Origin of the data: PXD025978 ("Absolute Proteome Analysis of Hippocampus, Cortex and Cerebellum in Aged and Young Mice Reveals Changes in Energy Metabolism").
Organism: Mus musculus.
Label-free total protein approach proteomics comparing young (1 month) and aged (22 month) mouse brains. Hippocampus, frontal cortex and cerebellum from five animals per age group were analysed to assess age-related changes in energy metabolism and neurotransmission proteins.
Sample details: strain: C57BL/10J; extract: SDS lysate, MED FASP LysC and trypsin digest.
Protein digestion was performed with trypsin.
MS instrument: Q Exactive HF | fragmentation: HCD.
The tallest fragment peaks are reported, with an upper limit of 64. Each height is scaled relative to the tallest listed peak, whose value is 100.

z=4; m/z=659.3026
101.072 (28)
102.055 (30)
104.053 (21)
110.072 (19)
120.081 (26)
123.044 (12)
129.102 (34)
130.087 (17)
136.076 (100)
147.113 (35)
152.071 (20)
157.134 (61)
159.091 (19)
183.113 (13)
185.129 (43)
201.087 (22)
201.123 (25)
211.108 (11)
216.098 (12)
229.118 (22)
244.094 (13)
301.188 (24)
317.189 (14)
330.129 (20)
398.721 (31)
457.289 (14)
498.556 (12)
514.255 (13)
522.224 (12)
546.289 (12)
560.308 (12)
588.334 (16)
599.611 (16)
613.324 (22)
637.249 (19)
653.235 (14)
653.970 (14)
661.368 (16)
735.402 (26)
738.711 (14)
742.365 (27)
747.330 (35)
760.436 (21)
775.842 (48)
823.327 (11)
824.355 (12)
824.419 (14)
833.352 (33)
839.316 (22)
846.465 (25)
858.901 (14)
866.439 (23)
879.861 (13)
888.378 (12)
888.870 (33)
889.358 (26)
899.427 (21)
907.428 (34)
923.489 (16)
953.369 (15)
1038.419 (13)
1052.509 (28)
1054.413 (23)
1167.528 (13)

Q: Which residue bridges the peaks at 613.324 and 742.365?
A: Gap 129.041: glutamate (E), residue mass 129.043.

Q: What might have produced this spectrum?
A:
* ALAEEVEVQDGPNDDGEMFMRPGK: secure

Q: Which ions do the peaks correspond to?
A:
101.072 immonium Q
102.055 immonium E
104.053 immonium M
120.081 immonium F
129.102 y1-H2O
130.087 y1-NH3
147.113 y1
157.134 a2
185.129 b2
201.087 int(AE)
201.123 int(EV-CO)
211.108 int(EV-H2O)
216.098 int(QD-CO)
229.118 int(EV)
244.094 int(QD)
301.188 y3
330.129 int(AEE)
457.289 y4
498.556 y13 3+
514.255 b5
588.334 y5
613.324 b6
735.402 y6
742.365 b7
747.330 y13 2+
775.842 y14 2+
824.355 y15-H2O 2+
833.352 y15 2+
866.439 y7
888.378 y16-H2O 2+
888.870 y16-NH3 2+
1052.509 y9
1167.528 y10

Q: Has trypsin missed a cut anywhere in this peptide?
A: None present.

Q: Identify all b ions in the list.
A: b2, b5, b6 and b7.